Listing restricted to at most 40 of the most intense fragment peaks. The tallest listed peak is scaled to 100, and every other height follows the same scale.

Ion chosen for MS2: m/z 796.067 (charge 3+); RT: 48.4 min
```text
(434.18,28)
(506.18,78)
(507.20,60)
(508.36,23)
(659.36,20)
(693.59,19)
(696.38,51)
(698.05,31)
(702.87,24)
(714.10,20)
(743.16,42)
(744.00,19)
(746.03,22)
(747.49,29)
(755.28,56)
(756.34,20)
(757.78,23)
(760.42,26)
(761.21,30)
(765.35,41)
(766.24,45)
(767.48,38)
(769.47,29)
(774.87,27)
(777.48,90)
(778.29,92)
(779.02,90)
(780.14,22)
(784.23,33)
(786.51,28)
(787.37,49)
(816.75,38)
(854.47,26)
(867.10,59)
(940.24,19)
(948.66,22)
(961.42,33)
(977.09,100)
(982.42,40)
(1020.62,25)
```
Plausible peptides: {"VDHGAAAAPVSEEGLQVTYGSTVK": "probable"}
Mods: none
Bonds covered: 7 of 23
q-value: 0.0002
Precursor neutral mass: 2385.179 Da
Stretches of unproven order: V1-L15, T22-K24
Fragment annotation: 434.18 [y4], 702.87 [b15++], 755.28 [y7], 756.34 [y7 isotope], 757.78 [b16-H2O++], 816.75 [b17++], 854.47 [y8], 867.10 [b18++], 948.66 [b19++], 977.09 [b20++], 982.42 [y9], 1020.62 [b21++]

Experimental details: Peptides were produced with trypsin as the protease. Ion dissociation was performed by CID. MS2 resolution: low (0.5 m/z tolerance).